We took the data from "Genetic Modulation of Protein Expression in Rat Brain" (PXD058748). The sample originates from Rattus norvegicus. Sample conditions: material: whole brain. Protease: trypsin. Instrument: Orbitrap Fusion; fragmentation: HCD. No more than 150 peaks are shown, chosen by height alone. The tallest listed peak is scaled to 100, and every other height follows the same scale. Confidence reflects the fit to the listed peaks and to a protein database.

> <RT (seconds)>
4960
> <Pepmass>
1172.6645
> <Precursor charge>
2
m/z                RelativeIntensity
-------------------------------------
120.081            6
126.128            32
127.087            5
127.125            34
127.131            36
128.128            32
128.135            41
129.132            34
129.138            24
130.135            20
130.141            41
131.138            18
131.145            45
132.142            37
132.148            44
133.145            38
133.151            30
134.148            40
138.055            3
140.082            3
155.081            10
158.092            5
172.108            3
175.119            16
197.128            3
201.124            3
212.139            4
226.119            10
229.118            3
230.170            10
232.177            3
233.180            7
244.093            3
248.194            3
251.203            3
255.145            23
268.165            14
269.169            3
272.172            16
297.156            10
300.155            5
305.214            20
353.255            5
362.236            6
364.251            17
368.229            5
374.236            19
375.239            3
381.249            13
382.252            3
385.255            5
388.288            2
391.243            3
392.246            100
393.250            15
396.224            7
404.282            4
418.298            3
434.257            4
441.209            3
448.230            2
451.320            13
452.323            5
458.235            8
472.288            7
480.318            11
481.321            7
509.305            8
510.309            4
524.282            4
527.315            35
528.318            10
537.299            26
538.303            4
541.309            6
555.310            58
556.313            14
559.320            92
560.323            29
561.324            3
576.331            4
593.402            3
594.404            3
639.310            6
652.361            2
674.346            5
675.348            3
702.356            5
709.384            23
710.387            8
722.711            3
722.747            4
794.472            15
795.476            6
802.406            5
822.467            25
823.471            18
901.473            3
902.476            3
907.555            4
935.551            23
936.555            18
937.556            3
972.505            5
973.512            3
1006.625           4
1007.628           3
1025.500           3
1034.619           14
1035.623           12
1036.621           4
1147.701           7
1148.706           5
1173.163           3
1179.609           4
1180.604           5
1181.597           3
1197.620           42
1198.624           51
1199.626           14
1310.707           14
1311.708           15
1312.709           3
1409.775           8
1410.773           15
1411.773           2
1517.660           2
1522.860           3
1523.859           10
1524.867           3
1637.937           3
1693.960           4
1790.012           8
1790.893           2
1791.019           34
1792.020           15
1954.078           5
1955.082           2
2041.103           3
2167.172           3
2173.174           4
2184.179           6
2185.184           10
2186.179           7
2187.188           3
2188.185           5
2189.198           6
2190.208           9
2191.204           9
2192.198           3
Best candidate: [TMTpro]-SYPGLLVIPQAVQDSSLPR
Estimated probability: 99%
Lower-ranked matches: none
Molecular formula: C100[13C]7H175N25[15N]2O31
Error: +0.9 ppm
From protein: SET binding factor 2 (Sbf2, A0A8I6A009)
Residues: 1150-1168
Neutral mass: 2343.314 Da
Ion assignments: 175.12 [y1], 272.17 [y2], 385.26 [y3], 472.29 [y4], 559.32 [y5], 674.35 [y6], 802.41 [y7], 901.47 [y8], 972.51 [y9], 1197.62 [y11], 1310.71 [y12], 1409.78 [y13], 1522.86 [y14], 1790.01 [y17], 392.25 [b1], 555.31 [b2], 652.36 [b3], 709.38 [b4], 822.47 [b5], 935.55 [b6], 1034.62 [b7], 1147.70 [b8], 158.09 [y1-NH3], 255.15 [y2-NH3], 368.23 [y3-NH3], 541.31 [y5-H2O], 1179.61 [y11-H2O], 1180.60 [y11-NH3], 537.30 [b2-H2O], 364.25 [a1], 527.32 [a2], 794.47 [a5], 907.56 [a6], 1006.63 [a7], 127.09 [internal PG-CO], 155.08 [internal PG], 201.12 [internal SL], 226.12 [internal PQ], 244.09 [internal QD], 268.17 [internal PGL], 297.16 [internal PQA], 381.25 [internal PGLL], 396.22 [internal PQAV], 480.32 [internal PGLLV], 524.28 [internal PQAVQ], 593.40 [internal PGLLVI], 639.31 [internal PQAVQD], 305.21 [cleaved tag], 126.13 [reporter ion], 127.13 [reporter ion], 127.13 [reporter ion], 128.13 [reporter ion], 128.14 [reporter ion], 129.13 [reporter ion], 129.14 [reporter ion], 130.14 [reporter ion], 130.14 [reporter ion], 131.14 [reporter ion], 131.15 [reporter ion], 132.14 [reporter ion], 132.15 [reporter ion], 133.15 [reporter ion], 133.15 [reporter ion], 134.15 [reporter ion], 269.17 [internal PGL iso1], 382.25 [internal PGLL iso1], 393.25 [b1 iso1], 481.32 [internal PGLLV iso1], 528.32 [a2 iso1], 538.30 [b2-H2O iso1], 556.31 [b2 iso1], 560.32 [y5 iso1], 561.32 [y5 iso2], 675.35 [y6 iso1], 710.39 [b4 iso1], 795.48 [a5 iso1], 823.47 [b5 iso1], 902.48 [y8 iso1], 936.56 [b6 iso1], 937.56 [b6 iso2], 973.51 [y9 iso1], 1007.63 [a7 iso1], 1035.62 [b7 iso1], 1036.62 [b7 iso2], 1148.71 [b8 iso1], 1198.62 [y11 iso1], 1199.63 [y11 iso2], 1311.71 [y12 iso1], 1312.71 [y12 iso2]